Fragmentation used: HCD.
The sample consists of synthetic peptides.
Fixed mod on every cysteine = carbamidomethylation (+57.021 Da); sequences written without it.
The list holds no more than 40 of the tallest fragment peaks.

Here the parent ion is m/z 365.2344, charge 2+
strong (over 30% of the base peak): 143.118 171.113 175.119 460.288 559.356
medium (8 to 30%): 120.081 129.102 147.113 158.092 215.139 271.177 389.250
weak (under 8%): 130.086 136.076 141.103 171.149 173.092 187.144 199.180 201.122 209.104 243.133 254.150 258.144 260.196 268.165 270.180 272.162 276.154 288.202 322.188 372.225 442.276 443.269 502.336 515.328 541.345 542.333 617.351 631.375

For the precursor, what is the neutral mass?
It comes to 728.454 Da, via (m/z − 1.00728) × 2.

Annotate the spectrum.
175.119 y1 +R | 288.202 y2 +L | 389.250 y3 +T | 460.288 y4 +A | 559.356 y5 +V | 171.113 b2 +AV | 270.180 b3 +V | 158.092 y1-17 | 271.177 y2-17 | 372.225 y3-17 | 442.276 y4-18 | 541.345 y5-18 | 542.333 y5-17 | 143.118 a2 | 173.092 int AT | 187.144 int TL-28 | 215.139 int TL | 254.150 int VAT-18 | 272.162 int VAT

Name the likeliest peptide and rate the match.
AVVATLR 99%

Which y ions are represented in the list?
y1, y2, y3, y4 and y5.

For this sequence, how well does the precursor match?
The error is -0.3 ppm, given a calculated m/z of 365.2345.

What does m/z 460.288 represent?
That's y4 at m/z 460.288, in other words the last 4 residues (ATLR), charge 1+.